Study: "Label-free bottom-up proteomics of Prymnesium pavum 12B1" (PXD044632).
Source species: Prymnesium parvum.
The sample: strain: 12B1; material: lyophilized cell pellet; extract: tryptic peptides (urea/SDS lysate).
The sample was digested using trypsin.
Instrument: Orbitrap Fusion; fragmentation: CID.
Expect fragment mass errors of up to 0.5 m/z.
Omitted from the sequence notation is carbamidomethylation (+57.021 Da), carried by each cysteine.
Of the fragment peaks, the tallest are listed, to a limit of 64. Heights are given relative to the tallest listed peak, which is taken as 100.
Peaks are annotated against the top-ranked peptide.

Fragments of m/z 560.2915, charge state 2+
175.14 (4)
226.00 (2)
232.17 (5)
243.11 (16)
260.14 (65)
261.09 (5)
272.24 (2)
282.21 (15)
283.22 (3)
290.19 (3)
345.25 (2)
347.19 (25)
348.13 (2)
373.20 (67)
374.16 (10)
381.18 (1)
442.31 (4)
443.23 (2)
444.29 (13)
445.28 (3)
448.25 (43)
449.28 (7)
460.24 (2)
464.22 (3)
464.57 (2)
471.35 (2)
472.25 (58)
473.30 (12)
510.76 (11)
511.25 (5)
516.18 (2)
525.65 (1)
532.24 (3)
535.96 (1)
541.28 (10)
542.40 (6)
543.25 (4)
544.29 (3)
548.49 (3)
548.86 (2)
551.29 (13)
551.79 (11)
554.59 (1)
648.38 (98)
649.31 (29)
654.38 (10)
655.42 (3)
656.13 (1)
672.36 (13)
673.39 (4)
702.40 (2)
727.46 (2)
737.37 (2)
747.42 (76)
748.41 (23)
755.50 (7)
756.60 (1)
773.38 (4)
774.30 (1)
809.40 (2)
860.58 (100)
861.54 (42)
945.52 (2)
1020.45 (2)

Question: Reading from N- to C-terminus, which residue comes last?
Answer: Arginine, i.e. R.

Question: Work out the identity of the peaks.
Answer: 175.14 [y1], 232.17 [a2], 243.11 [b2-NH3], 260.14 [b2], 290.19 [y2], 345.25 [a3], 347.19 [y3], 373.20 [b3], 374.16 [b3 isotope], 444.29 [a4], 448.25 [y4], 449.28 [y4 isotope], 472.25 [b4], 473.30 [b4 isotope], 510.76 [y9++], 541.28 [b5-H2O], 551.29 [precursor-H2O++], 648.38 [y6], 649.31 [y6 isotope], 654.38 [b6-H2O], 672.36 [b6], 673.39 [b6 isotope], 747.42 [y7], 748.41 [y7 isotope], 755.50 [b7-H2O], 756.60 [b7-H2O isotope], 773.38 [b7], 774.30 [b7 isotope], 860.58 [y8], 861.54 [y8 isotope], 945.52 [b9]

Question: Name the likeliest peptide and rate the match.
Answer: VCLVSITGDR
Conf.: 0.99
Other candidates: none